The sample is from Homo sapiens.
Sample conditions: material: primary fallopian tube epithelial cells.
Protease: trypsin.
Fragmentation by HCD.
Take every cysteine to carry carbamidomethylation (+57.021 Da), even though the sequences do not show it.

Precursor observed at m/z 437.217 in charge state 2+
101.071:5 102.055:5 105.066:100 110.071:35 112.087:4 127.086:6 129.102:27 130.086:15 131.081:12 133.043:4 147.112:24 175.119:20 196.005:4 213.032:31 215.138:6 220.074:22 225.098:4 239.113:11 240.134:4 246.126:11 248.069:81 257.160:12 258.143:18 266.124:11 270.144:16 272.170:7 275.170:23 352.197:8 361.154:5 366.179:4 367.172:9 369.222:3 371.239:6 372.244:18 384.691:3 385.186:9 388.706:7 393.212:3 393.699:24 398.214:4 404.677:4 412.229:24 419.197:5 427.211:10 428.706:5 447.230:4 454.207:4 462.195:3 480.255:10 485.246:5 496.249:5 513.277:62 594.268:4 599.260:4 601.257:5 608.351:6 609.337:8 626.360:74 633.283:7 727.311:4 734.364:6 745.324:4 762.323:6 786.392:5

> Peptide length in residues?
7 residues long.

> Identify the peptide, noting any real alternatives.
SCITHQK
Assignment confidence: 0.99
Competing matches: none

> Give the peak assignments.
Imm-Q (101.071), Imm-H (110.071), y1-H2O (129.102), y1-NH3 (130.086), Imm-C(cam) (133.043), y1 (147.112), int(IT) (215.138), a2 (220.074), int(TH) (239.113), b2 (248.069), y2-H2O (257.160), y2-NH3 (258.143), int(HQ) (266.124), y2 (275.170), int(ITH) (352.197), b3 (361.154), int(THQ) (367.172), y6-H2O++ (384.691), y6-NH3++ (385.186), y6++ (393.699), y3 (412.229), precursor-NH3++ (428.706), b4 (462.195), int(ITHQ) (480.255), y4-NH3 (496.249), y4 (513.277), b5 (599.260), y5-H2O (608.351), y5-NH3 (609.337), y5 (626.360), b6 (727.311), y6 (786.392)

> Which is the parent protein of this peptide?
Ubiquitin carboxyl-terminal hydrolase 53 (USP53, Q70EK8), residues 148 to 154.

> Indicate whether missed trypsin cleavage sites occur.
No missed cleavages.